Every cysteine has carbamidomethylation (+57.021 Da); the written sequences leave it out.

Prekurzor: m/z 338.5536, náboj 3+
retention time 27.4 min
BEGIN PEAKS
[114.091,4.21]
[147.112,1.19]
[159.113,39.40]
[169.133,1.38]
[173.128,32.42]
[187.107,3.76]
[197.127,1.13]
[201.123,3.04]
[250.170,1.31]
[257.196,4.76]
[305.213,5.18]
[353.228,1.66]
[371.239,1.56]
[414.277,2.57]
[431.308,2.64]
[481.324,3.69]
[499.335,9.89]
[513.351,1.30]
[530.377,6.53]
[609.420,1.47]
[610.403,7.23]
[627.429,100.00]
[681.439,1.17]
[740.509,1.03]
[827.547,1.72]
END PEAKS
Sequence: SVSLPVRKK
Confidence: 99%
Mass error: -0.3 ppm
Taxon: Homo sapiens
Precursor neutral mass: 1012.639 Da
Residues the ladder does not order: S1-V2, R7-K8
Peak identities:
ion	m/z
y1	147.112
y3	431.308
y4	530.377
y5	627.429
y6	740.509
y7	827.547
y7(2+)	414.277
b2	187.107
y2-18	257.196
y4-17	513.351
y5-17	610.403
a2	159.113
internal PV-28	169.133
internal SL-28	173.128
internal PV	197.127
internal SL	201.123
internal PVR	353.228
internal PVRK	481.324

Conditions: Sample from Homo sapiens. Data were acquired on peptides that had not been treated with a protease. Which instrument? Orbitrap Fusion Lumos.